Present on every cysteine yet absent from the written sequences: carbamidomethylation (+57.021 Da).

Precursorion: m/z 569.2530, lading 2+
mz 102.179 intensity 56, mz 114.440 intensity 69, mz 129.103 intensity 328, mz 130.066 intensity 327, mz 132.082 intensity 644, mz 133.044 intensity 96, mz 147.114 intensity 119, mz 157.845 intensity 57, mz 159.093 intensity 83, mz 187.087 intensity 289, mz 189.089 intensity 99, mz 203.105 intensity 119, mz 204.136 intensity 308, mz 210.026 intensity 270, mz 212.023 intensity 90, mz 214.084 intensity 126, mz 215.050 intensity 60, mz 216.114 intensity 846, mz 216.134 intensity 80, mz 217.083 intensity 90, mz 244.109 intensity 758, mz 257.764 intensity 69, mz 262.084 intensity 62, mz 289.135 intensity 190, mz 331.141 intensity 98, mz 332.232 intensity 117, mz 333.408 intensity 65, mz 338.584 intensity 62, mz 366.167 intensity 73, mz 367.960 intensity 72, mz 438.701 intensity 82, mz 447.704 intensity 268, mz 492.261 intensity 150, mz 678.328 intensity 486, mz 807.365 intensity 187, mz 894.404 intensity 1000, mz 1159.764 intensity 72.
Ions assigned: y1 +K at 147.114, y2 +G at 204.136, y3 +K at 332.232, y4 +C at 492.261, y6 +GE at 678.328, y7 +E at 807.365, y8 +S at 894.404, y8++ at 447.704, b2 +GW at 244.109, b3 +S at 331.141, y1-H2O at 129.103, y8-H2O++ at 438.701, a2 at 216.114, internal SE-CO at 189.089, internal SE at 217.083, internal CK at 289.135, imm(C(cam)) at 133.044, imm(W) at 159.093
Peptide: GWSEGECKGK (0.99)
Error: -0.5 ppm; Explained intensity: 67%; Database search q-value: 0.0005; Peptide ends: one end was not made by the enzyme; Stretches of unproven order: G1-W2, G5-E6

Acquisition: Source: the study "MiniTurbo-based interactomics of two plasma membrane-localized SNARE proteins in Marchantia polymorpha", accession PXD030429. Sample from Marchantia polymorpha. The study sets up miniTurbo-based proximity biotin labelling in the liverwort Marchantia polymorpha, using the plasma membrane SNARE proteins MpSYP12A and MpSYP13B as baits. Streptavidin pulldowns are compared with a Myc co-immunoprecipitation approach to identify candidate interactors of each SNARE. Cleavage enzyme: trypsin. Instrument: Q Exactive (fragmentation by HCD).